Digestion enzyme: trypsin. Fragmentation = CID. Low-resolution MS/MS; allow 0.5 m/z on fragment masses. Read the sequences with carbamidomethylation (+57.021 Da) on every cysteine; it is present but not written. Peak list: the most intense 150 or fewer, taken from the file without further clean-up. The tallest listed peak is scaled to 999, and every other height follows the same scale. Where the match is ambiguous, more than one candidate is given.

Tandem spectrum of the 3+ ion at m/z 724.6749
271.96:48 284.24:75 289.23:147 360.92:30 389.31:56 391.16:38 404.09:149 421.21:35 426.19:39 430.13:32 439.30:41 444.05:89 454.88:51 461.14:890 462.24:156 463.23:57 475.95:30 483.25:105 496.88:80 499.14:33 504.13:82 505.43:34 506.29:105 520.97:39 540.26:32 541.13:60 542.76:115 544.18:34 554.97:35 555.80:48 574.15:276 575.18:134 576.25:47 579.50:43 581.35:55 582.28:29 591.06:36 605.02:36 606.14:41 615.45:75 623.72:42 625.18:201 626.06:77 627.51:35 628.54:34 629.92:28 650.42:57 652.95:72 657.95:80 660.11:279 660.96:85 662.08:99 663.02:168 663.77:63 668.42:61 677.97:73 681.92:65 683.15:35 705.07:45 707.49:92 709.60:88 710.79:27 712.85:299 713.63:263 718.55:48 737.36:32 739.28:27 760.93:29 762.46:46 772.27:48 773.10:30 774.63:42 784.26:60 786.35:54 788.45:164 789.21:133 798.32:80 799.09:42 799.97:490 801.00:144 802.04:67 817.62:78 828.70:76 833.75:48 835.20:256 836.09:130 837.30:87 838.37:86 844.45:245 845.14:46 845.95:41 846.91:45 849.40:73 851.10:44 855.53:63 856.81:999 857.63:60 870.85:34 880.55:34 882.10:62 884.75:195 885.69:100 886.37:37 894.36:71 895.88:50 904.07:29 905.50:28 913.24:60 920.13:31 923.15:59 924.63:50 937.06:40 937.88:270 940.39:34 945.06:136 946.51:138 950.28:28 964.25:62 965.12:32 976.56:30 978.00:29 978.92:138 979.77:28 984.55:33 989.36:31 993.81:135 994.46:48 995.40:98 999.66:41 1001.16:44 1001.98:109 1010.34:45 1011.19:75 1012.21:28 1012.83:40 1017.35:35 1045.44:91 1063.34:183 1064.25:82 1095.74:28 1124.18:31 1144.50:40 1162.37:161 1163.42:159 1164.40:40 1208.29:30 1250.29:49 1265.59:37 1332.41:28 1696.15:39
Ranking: {"GILGYTEDDVVSSDFIGDNR": "98%"}
Modified residues: none
Precursor mass error: +0.5 ppm
Precursor neutral mass: 2171.003 Da
Peaks accounted for: 404.09 y3+, 444.05 y4-NH3+, 461.14 y4+, 462.24 y4+ isotope, 504.13 b5+, 574.15 y5+, 575.18 y5+ isotope, 625.18 b12++, 662.08 y12++, 784.26 y14++, 799.97 b15++, 835.20 y15++, 856.81 b16++, 884.75 b17++, 945.06 y17++, 964.25 b9+, 965.12 b9+ isotope, 1010.34 y9+, 1063.34 b10+, 1064.25 b10+ isotope, 1162.37 b11+